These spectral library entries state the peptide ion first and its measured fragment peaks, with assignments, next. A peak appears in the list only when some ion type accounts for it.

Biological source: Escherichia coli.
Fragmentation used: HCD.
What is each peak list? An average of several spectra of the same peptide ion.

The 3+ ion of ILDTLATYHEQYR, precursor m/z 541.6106
136.0756 59 Imm-Y
158.0923 30 y1-NH3
175.1188 89 y1
199.1802 100 a2
366.6739 35 y5++
466.2404 30 y3
534.2461 21 y8++
595.2830 46 y4
732.3417 65 y5
895.4048 43 y6
996.4516 61 y7
1067.4886 57 y8
Conf.: high

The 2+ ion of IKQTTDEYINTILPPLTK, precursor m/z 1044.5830
242.1877 8 b2
248.1618 5 y2
370.2471 9 b3
409.2472 5 int. PPLT
458.2999 9 y4
537.3436 8 y5-H2O
555.3532 100 y5
668.4379 13 y6
687.3717 4 b6
781.5225 2 y7
816.4127 3 b7
882.5708 3 y8
915.4915 2 y16-NH3++
979.4748 4 b8
988.0455 4 y17++
996.6145 8 y9
1035.5743 3 prec-H2O++
1036.0795 5 prec-NH3++
1092.5627 5 b9
1109.7031 6 y10
1206.6108 2 b10
1272.7716 5 y11
1307.6603 3 b11
1401.8051 4 y12
1420.7397 7 b12
1515.8145 4 b13-H2O
1516.8217 9 y13
1533.8280 15 b13
1617.8820 4 y14
1718.9353 6 y15
1846.9858 3 y16
Conf.: high

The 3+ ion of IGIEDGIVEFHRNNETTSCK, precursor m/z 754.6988
102.0549 20 Imm-E
110.0712 56 Imm-H
120.0806 34 Imm-F
129.1020 81 y1-H2O
130.0860 30 y1-NH3
143.1175 100 a2
147.1124 35 y1
171.1123 80 b2
250.1210 28 y2
286.1387 30 int. DGI
302.0974 31 int. EDG
337.1528 43 y3
438.2003 25 y4
539.2474 21 y5
733.3245 16 y12++
782.8598 33 y13++
867.9128 32 y15++
925.4235 23 y16++
989.9449 21 y17++
1052.4722 16 y9
1189.5317 21 y10
1336.5983 19 y11
1465.6401 17 y12
Conf.: high